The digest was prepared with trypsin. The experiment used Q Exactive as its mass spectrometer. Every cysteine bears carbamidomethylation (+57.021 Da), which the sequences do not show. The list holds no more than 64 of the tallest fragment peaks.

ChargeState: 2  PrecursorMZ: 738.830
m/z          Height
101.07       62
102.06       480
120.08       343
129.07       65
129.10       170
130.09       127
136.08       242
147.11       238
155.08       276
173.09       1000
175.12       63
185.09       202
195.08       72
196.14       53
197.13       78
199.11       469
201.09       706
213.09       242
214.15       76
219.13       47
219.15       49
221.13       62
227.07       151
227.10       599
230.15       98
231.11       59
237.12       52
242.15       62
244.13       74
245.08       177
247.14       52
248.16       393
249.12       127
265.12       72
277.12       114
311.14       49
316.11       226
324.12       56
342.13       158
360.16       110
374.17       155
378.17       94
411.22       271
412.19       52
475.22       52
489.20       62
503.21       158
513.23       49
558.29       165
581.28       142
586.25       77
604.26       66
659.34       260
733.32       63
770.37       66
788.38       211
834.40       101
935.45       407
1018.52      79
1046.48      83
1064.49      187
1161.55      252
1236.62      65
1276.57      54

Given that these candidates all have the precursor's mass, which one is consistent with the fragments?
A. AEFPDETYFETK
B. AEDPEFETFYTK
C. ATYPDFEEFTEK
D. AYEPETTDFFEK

It is B, AEDPEFETFYTK.

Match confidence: almost certain
Identified fragments:
173.09	a2
201.09	b2
227.10	internal PE
102.06	imm. E
199.11	internal PE-CO
935.45	y7
248.16	y2
120.08	imm. F
411.22	y3
659.34	y5
1161.55	y9
213.09	internal DP
136.08	imm. Y
147.11	y1
316.11	b3
788.38	y6
185.09	internal DP-CO
1064.49	y8
245.08	internal ED
129.10	y1-H2O
558.29	y4
342.13	internal EDP
503.21	internal PEFE
374.17	internal PEF
227.07	internal ED-H2O
581.28	y9^2
130.09	y1-NH3
249.12	internal TF
277.12	internal EF
360.16	internal FET-H2O
230.15	y2-H2O
378.17	internal FET
1046.48	y8-H2O
265.12	internal YT
604.26	internal PEFET
770.37	y6-H2O
489.20	internal DPEF
221.13	internal TF-CO
231.11	internal TF-H2O
324.12	internal EDP-H2O
1276.57	y10
412.19	internal TFY
237.12	internal YT-CO
311.14	internal FY
513.23	internal TFYT